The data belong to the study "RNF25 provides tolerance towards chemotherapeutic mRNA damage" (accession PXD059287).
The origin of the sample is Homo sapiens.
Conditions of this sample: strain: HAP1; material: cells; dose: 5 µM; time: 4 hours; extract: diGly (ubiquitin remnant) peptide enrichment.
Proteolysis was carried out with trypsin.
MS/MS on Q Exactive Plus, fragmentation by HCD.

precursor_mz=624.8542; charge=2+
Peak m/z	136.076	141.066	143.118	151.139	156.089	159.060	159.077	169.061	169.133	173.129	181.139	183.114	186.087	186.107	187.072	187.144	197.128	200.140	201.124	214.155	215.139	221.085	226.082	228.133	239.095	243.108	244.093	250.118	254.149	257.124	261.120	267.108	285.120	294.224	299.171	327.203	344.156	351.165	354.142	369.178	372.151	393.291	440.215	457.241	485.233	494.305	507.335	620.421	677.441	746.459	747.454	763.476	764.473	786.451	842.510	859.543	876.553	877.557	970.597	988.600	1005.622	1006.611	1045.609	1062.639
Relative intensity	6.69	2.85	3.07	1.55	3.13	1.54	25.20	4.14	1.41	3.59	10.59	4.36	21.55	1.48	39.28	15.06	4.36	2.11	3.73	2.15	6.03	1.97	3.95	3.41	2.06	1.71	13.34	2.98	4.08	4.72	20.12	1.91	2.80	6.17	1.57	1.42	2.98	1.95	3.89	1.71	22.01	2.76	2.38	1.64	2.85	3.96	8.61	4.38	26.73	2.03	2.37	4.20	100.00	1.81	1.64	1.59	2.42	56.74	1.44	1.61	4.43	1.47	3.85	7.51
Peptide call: DAGQISGLNVLR[Label:13C(6)] (prob. 99%)
Modifications: a heavy SILAC label on R12; Formula: C46[13C]6H91N17O18; Monoisotopic mass: 1247.6929 Da; Precursor mass error: +0.7 ppm; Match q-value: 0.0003; Protein match: Stress-70 protein, mitochondrial (HSPA9, P38646); Protein positions: 207-218; Protein's organism: Homo sapiens; Observed mass: 1247.694 Da
Identified fragments: 159.077 = a2, 169.061 = b2-H2O, 173.129 = int. IS-CO, 181.139 = y1, 183.114 = int. IS-H2O, 186.087 = int. GQ, 187.072 = b2, 200.140 = int. LN-CO, 201.124 = int. IS, 226.082 = b3-H2O, 228.133 = int. LN, 244.093 = b3, 257.124 = int. AGQ, 294.224 = y2, 299.171 = int. GQI, 327.203 = int. LNV, 344.156 = a4, 354.142 = b4-H2O, 372.151 = b4, 393.291 = y3, 457.241 = a5, 485.233 = b5, 494.305 = y9-H2O++, 507.335 = y4, 620.421 = y5, 677.441 = y6, 746.459 = y7-H2O, 764.473 = y7, 859.543 = y8-H2O, 877.557 = y8, 1005.622 = y9, 1045.609 = y10-NH3, 1062.639 = y10